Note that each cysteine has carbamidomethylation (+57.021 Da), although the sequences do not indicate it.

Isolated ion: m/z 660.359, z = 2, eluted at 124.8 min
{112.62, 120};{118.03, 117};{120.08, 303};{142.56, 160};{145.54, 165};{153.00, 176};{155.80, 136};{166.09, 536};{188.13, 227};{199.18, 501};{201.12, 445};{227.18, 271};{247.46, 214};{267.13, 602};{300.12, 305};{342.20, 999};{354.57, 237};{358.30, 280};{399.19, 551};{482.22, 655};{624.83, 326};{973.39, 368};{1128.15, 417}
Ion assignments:
- y1, 166.09
- y2, 267.13
- b2, 227.18
- b3, 342.20
- a2, 199.18
- internal PSD, 300.12
- internal PSDV, 399.19
- Imm-F, 120.08
Peptide: IIDIPSDVTVTF
Posterior probability: 80%
Other contenders: none found

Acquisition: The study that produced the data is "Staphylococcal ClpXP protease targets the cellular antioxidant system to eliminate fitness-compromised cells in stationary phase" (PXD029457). Sample from Staphylococcus aureus. The peptides come from proteins digested with trypsin. Mass spectrometer used: Orbitrap Fusion Lumos.